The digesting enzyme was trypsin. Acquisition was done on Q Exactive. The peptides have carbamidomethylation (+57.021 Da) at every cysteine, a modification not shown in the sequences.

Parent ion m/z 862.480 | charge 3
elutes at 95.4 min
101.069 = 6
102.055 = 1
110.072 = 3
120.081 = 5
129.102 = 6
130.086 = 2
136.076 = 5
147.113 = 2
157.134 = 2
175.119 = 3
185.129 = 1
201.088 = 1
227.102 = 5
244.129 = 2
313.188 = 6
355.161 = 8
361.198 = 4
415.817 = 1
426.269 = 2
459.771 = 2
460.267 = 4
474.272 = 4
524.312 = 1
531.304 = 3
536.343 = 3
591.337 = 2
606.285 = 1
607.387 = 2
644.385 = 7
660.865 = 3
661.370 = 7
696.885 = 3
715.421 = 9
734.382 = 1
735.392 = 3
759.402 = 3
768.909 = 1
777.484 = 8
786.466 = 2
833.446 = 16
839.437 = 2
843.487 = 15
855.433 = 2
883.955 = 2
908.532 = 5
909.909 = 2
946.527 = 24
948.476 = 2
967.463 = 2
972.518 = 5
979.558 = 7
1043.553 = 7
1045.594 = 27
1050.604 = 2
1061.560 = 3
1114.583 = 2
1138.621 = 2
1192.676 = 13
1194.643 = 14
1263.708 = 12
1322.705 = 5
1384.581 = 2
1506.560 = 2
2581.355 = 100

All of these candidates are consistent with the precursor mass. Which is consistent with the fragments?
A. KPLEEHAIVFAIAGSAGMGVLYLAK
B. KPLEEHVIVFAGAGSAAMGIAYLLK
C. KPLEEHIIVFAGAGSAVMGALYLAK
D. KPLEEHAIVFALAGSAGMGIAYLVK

B, KPLEEHVIVFAGAGSAAMGIAYLLK.

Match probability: 0.99
Ions assigned: [(102.055, "imm(E)"), (110.072, "imm(H)"), (120.081, "imm(F)"), (129.102, "y1-H2O"), (130.086, "y1-NH3"), (136.076, "imm(Y)"), (147.113, "y1"), (536.343, "y4"), (606.285, "int PLEEH"), (607.387, "y5"), (660.865, "b12 2+"), (734.382, "b6"), (759.402, "b15-H2O 2+"), (777.484, "y7"), (833.446, "b7"), (839.437, "b17 2+"), (908.532, "y8"), (946.527, "b8"), (979.558, "y9"), (1045.594, "b9"), (1050.604, "y10"), (1192.676, "b10"), (1194.643, "y12"), (1263.708, "b11"), (1322.705, "y14")]
Apparently also in the isolation window: ALQLQGMYEVHVDSMDYPEQAAEGAALAVWR, 4+, precursor 862.91. Ions: y1 175.119, b2 185.129, b3 313.188, y2 361.198, b4 426.269, y3 460.267, y4 531.304, y5 644.385, y6 715.421, y9 972.518, y10 1043.553